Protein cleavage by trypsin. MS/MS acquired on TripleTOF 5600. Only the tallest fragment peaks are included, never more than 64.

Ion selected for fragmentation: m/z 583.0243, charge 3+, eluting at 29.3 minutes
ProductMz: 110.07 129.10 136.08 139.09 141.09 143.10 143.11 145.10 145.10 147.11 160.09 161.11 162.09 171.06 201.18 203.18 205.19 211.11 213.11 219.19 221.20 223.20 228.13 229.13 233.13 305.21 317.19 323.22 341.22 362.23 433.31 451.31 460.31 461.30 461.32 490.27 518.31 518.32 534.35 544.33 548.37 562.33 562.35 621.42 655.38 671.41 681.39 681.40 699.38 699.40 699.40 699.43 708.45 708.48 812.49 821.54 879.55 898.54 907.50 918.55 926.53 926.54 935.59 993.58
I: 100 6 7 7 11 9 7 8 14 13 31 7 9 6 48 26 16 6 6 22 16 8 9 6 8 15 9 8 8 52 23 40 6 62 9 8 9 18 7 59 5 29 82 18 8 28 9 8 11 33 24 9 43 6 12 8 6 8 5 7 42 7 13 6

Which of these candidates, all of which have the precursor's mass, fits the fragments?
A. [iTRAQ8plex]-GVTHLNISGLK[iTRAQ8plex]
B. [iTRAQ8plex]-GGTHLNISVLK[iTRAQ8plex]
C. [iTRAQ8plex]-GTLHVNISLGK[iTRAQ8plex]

Candidate A: [iTRAQ8plex]-GVTHLNISGLK[iTRAQ8plex].

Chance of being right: 99%
Fragment assignments:
110.07 → H immonium
228.13 → internal LN
305.21 → cleaved tag
341.22 → internal LNI
362.23 → b1+
433.31 → a2+
451.31 → y1+
461.30 → b2+
534.35 → a3+
544.33 → b3-H2O+
562.35 → b3+
621.42 → y3+
671.41 → a4+
681.40 → b4-H2O+
699.40 → b4+
708.45 → y4+
812.49 → b5+
821.54 → y5+
918.55 → y6-NH3+
926.54 → b6+
935.59 → y6+